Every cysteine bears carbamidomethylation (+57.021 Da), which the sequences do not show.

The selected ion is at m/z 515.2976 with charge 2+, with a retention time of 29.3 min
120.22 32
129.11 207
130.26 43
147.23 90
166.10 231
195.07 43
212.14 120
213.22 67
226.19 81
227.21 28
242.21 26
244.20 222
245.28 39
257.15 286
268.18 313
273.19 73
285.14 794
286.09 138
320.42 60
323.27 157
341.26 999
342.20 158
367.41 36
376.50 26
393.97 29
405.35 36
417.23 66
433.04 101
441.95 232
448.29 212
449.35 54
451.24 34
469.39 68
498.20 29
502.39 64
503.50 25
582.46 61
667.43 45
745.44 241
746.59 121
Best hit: FHYLKPPK 99%
Chemical formula: C52H76N12O10; Monoisotopic mass: 1028.5807 Da; Precursor mass error: -0.1 ppm; Neutral mass: 1028.581 Da
Fragment matches:
120.22 32 unassigned
129.11 207 y1-H2O
130.26 43 unassigned
147.23 90 y1
166.10 231 unassigned
195.07 43 unassigned
212.14 120 unassigned
213.22 67 unassigned
226.19 81 y2-H2O
227.21 28 unassigned
242.21 26 unassigned
244.20 222 y2
245.28 39 unassigned
257.15 286 a2
268.18 313 unassigned
273.19 73 unassigned
285.14 794 b2
286.09 138 unassigned
320.42 60 unassigned
323.27 157 y3-H2O
341.26 999 y3
342.20 158 unassigned
367.41 36 unassigned
376.50 26 unassigned
393.97 29 unassigned
405.35 36 unassigned
417.23 66 unassigned
433.04 101 unassigned
441.95 232 y7++
448.29 212 b3
449.35 54 b3 13C
451.24 34 unassigned
469.39 68 y4
498.20 29 unassigned
502.39 64 unassigned
503.50 25 unassigned
582.46 61 y5
667.43 45 unassigned
745.44 241 y6
746.59 121 y6 13C

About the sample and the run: The sample originates from Flavobacterium sp. 316. enzyme=trypsin. The mass spectrometer used for acquisition was Orbitrap Fusion ETD. Low-resolution MS/MS; allow 0.5 m/z on fragment masses.